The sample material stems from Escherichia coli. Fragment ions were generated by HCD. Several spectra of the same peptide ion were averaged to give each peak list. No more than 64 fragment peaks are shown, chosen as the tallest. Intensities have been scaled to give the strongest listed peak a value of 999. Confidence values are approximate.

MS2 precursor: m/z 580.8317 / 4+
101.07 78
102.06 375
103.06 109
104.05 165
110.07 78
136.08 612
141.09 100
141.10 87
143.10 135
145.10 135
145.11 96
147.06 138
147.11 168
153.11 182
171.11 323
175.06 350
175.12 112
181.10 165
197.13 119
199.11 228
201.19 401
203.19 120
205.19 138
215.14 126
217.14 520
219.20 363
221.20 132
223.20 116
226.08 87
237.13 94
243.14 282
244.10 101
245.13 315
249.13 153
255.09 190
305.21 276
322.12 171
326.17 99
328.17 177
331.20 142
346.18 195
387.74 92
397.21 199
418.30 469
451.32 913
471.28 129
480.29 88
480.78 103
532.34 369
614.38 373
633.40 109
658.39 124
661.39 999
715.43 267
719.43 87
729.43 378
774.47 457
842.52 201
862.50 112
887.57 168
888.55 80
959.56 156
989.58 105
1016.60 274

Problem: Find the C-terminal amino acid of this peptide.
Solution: Lysine, K.

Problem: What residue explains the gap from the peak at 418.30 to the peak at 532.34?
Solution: That is a gap of 114.04, so it matches asparagine (N) (residue mass 114.04).

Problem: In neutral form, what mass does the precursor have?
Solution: Evaluating 4 × (m/z − 1.00728) gives 2319.298 Da.

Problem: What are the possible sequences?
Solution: (itraq8)-LNELLEFPTPFTYK(itraq8), probability 99%

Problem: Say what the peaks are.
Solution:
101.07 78 ?
102.06 375 imm(E)
103.06 109 ?
104.05 165 ?
110.07 78 ?
136.08 612 imm(Y)
141.09 100 ?
141.10 87 ?
143.10 135 ?
145.10 135 ?
145.11 96 ?
147.06 138 ?
147.11 168 ?
153.11 182 ?
171.11 323 ?
175.06 350 ?
175.12 112 ?
181.10 165 ?
197.13 119 ?
199.11 228 ?
201.19 401 ?
203.19 120 ?
205.19 138 ?
215.14 126 ?
217.14 520 ?
219.20 363 ?
221.20 132 ?
223.20 116 ?
226.08 87 ?
237.13 94 ?
243.14 282 ?
244.10 101 ?
245.13 315 ?
249.13 153 ?
255.09 190 ?
305.21 276 tag ion
322.12 171 ?
326.17 99 ?
328.17 177 int. FPT-H2O
331.20 142 ?
346.18 195 int. FPT
387.74 92 ?
397.21 199 ?
418.30 469 b1
451.32 913 y1
471.28 129 y5-H2O(2+)
480.29 88 y5(2+)
480.78 103 y5(2+)+i
532.34 369 b2
614.38 373 y2
633.40 109 a3
658.39 124 ?
661.39 999 b3
715.43 267 y3
719.43 87 ?
729.43 378 ?
774.47 457 b4
842.52 201 ?
862.50 112 y4
887.57 168 ?
888.55 80 ?
959.56 156 y5
989.58 105 ?
1016.60 274 b6

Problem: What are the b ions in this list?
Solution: b1, b2, b3, b4 and b6.

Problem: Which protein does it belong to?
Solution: UPF0250 protein YbeD (ybeD, P0A8J4), residues 5 to 18.

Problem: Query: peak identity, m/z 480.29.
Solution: mz=480.29; ion=y5(2+); description=the last 5 residues (PFTYK), charge 2+

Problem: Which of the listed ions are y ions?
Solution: y1, y2, y3, y4 and y5.